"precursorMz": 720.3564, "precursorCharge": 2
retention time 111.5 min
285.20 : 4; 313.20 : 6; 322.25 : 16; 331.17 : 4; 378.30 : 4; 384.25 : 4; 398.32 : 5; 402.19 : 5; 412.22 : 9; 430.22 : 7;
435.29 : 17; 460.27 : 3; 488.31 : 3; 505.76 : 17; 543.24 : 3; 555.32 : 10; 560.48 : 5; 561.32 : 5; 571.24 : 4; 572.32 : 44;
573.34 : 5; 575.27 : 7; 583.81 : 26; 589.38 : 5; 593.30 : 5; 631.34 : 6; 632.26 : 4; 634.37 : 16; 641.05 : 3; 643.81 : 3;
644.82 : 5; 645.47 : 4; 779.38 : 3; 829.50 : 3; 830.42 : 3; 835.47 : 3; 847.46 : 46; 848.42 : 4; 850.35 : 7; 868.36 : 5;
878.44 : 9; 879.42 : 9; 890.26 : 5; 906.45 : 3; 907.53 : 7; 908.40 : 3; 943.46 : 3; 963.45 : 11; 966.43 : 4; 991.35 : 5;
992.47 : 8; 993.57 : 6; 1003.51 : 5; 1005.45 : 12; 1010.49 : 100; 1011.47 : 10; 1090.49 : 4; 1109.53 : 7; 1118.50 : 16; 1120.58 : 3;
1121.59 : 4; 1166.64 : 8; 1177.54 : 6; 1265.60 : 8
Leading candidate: DGTGVYQFHIFR
Estimated probability: 99%
Formula: C67H94N18O18 | Theoretical neutral mass: 1438.6993 Da | Backbone bonds with an ion: 9 of 11 | Precursor neutral mass: 1438.698 Da | Order not fixed by the main ion series: D1-G2, Q7-F8
Fragment annotation:
322.25  y2
435.29  y3
572.32  y4
847.46  y6
1010.49  y7
505.76  y7(2+)
1109.53  y8
1166.64  y9
583.81  y9(2+)
634.37  y10(2+)
331.17  b4
430.22  b5
593.30  b6
868.36  b8
1005.45  b9
1118.50  b10
1265.60  b11
829.50  y6-18
830.42  y6-17
992.47  y7-18
313.20  b4-18
412.22  b5-18
575.27  b6-18
850.35  b8-18
402.19  a5
1090.49  a10
555.32  y4-17 or y8(2+)
573.34  y4+i
848.42  y6+i
1011.47  y7+i

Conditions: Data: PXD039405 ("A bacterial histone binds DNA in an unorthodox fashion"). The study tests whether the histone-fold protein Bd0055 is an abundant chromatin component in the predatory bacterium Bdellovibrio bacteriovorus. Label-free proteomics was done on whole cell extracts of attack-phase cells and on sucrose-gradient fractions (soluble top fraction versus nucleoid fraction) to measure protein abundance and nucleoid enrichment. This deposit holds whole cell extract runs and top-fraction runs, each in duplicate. Sample details: organism: Bdellovibrio bacteriovorus; material: cells; extract: sucrose gradient top fraction (soluble cytosolic proteins); method: LTQ Orbitrap Velos, CID, 120 min stepped gradient. Proteolytic enzyme: trypsin. Fragmentation type: CID. Fragments were measured at unit resolution, so match them within 0.5 m/z.